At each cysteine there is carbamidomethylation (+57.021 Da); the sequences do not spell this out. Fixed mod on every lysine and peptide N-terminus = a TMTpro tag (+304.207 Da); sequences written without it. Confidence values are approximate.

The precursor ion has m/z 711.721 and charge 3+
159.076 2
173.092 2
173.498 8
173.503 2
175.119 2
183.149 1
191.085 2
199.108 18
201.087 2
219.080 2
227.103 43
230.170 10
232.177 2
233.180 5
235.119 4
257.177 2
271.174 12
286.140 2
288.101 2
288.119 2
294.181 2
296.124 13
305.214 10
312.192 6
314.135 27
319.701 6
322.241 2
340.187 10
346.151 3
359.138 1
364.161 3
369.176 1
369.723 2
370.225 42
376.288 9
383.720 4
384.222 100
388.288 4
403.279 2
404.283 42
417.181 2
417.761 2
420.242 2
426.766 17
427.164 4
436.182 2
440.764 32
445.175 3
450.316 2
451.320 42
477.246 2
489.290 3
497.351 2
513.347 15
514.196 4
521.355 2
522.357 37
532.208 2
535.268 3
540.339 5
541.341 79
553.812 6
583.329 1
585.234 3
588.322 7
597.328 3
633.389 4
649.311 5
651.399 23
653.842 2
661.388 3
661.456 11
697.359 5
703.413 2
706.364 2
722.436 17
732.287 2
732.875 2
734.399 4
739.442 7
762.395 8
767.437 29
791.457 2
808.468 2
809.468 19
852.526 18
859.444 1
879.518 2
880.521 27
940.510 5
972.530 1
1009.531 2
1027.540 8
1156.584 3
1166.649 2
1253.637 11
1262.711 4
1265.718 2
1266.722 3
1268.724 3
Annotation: y1+ +K = 451.320, y2+ +A = 522.357, y3+ +E = 651.399, y4+ +A = 722.436, y5+ +S = 809.468, y6+ +M = 940.510, y7+ +S = 1027.540, y8+ +E = 1156.584, y9+ +P = 1253.637, b1+ +V = 404.283, b2+ +H = 541.341, b2++ = 271.174, b3++ +P = 319.701, b4+ +E = 767.437, b4++ = 384.222, b5+ +I = 880.521, b5++ = 440.764, b6++ +P = 489.290, b7++ +E = 553.812, b8++ +S = 597.328, b10++ +MS = 706.364, y3-H2O+ = 633.389, y5-H2O+ = 791.457, y7-H2O+ = 1009.531, b8-H2O++ = 588.322, b9-H2O++ = 653.842, b10-H2O++ = 697.359, b11-H2O++ = 732.875, a1+ = 376.288, a2+ = 513.347, a4+ = 739.442, a5+ = 852.526, SA internal = 159.076, AE-CO internal = 173.092, SM-CO internal = 191.085, PE-CO internal = 199.108, AE internal = 201.087, SM internal = 219.080, PE internal = 227.103, HP internal = 235.119, SAE internal = 288.119, PES-H2O internal = 296.124, PES internal = 314.135, PEI internal = 340.187, HPE-H2O internal = 346.151, HPE internal = 364.161, PESM internal = 445.175, HPEI internal = 477.246, PESMS internal = 532.208, tag ion = 305.214
Match: VHPEIPESMSAEAK
Confidence in the match: confident, 99%
Other candidates: n/a
Chemical formula: C81[13C]14H155N19[15N]4O29S
Monoisotopic mass: 2132.1433 Da
Matched intensity: 78%

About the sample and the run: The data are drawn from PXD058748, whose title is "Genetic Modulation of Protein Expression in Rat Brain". The sample was sourced from Rattus norvegicus. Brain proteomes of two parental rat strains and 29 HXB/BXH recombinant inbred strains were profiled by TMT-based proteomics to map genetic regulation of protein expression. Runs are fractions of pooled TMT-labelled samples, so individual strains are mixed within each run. Recorded for this sample: material: whole brain. Protease: trypsin. Acquisition: HCD on Orbitrap Fusion.